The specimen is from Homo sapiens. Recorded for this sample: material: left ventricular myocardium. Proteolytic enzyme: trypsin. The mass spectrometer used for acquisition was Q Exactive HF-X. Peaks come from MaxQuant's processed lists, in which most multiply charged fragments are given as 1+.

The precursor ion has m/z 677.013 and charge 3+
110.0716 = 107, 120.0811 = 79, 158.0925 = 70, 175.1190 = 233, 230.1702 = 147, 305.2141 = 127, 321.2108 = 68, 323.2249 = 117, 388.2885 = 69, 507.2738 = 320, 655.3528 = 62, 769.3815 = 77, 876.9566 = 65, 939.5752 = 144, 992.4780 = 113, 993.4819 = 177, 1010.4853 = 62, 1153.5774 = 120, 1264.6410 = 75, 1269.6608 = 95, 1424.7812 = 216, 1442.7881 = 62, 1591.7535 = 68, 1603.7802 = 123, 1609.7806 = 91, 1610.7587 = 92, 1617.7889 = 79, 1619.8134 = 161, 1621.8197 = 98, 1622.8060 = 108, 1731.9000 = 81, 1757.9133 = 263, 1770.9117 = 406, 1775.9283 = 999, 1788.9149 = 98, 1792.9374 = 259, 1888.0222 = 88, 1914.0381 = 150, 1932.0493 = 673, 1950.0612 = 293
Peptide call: (+304.21)-SDK(+304.21)PGS(+79.97)TSTASFR [70%] / something else [30%]
Measured neutral mass: 2028.017 Da
Labelled peaks: 175.1190 -> y_1, 769.3815 -> y_7, 507.2738 -> b_2, 939.5752 -> b_3, 158.0925 -> y_1-NH3, 992.4780 -> y_10-H3PO4, 1424.7812 -> y_11-H3PO4, 1603.7802 -> b_10-NH3, 120.0811 -> Imm-F, 305.2141 -> whole tag